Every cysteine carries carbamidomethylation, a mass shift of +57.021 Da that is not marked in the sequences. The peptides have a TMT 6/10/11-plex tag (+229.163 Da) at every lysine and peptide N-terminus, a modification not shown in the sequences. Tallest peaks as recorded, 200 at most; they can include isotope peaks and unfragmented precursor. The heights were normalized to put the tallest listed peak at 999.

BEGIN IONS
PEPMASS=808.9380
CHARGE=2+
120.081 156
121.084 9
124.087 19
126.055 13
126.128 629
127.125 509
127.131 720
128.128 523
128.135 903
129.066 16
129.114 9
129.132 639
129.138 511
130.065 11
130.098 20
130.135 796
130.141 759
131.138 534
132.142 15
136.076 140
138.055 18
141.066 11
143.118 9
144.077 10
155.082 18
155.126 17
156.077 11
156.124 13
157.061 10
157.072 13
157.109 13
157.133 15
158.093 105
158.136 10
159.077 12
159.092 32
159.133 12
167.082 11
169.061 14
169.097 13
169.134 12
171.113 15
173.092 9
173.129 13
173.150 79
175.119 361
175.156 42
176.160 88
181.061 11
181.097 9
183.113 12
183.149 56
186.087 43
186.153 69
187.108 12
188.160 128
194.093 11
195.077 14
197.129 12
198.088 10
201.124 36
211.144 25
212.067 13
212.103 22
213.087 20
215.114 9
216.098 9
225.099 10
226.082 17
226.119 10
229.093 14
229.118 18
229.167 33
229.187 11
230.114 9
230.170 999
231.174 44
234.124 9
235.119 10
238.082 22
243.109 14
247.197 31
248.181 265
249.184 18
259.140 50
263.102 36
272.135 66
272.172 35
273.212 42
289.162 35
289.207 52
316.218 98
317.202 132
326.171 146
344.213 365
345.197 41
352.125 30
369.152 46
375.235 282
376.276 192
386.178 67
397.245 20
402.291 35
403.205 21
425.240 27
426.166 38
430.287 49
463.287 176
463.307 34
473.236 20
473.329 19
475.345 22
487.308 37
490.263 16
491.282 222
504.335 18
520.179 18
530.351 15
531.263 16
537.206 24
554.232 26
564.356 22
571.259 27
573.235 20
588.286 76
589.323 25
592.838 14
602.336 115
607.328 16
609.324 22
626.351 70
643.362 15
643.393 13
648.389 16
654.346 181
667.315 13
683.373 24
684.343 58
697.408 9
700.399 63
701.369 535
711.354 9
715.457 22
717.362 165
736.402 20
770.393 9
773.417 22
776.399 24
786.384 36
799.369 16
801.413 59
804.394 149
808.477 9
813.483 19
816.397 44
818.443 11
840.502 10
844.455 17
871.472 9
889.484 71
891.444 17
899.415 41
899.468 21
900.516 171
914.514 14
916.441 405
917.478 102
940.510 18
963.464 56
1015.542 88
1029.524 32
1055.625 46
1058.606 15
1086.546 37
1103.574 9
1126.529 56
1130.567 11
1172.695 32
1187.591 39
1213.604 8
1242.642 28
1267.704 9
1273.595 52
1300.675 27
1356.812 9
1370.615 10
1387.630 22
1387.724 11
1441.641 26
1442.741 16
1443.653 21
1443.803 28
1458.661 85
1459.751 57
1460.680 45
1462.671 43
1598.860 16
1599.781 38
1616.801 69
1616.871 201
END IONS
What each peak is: intact tag 230.17 | reporter 128.14 | reporter 130.14 | reporter 130.14 | reporter 127.13 | reporter 129.13 | reporter 126.13 | reporter 131.14 | reporter 128.13 | reporter 129.14 | reporter 127.13 | y1 175.12 | y3 375.24 | p 1616.87 | y8 900.52 | b5 717.36 | b6 804.39 | int. PID 326.17 | b1 317.20 | b4 602.34 | y1-NH3 158.09 | b7 917.48 | y9 1015.54 | a7 889.48 | y6 700.40 | a1 289.21 | y2-NH3 259.14 | b2 430.29 | intact tag iso1 231.17 | y11 1187.59 | b3 487.31 | b6-H2O 786.38 | a2 402.29 | b10 1242.64 | y12 1300.68 | int. PIDV 425.24 | a6 776.40 | y6-NH3 683.37 | b7-H2O 899.47 | y4-NH3 473.24 | y7 813.48 | y4 490.26 | reporter iso1 132.14 | y1-H2O 157.11 | y10 1130.57 | Imm-R 129.11
Best hit: SLGDDSLPIDVTR - 0.99
Chemical formula: C66[13C]4H118N17[15N]O25; Theoretical neutral mass: 1615.8620 Da; Precursor error: -0.3 ppm; Share of listed intensity explained: 62%; Backbone bonds with an ion: 10 of 12; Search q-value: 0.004; Measured neutral mass: 1615.861 Da

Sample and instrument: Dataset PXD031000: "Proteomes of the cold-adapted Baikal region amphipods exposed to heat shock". Whole animals (pooled for small species); reduction with TCEP, alkylation with IAA, trypsin digestion and TMT 10-plex labelling on SP3 beads; nano-UPLC C18 150-min gradient, chip-based ESI, Q Exactive HCD. Cleavage enzyme: trypsin. Recorded on Q Exactive. The software merged each recognised isotope cluster into one peak at charge 1.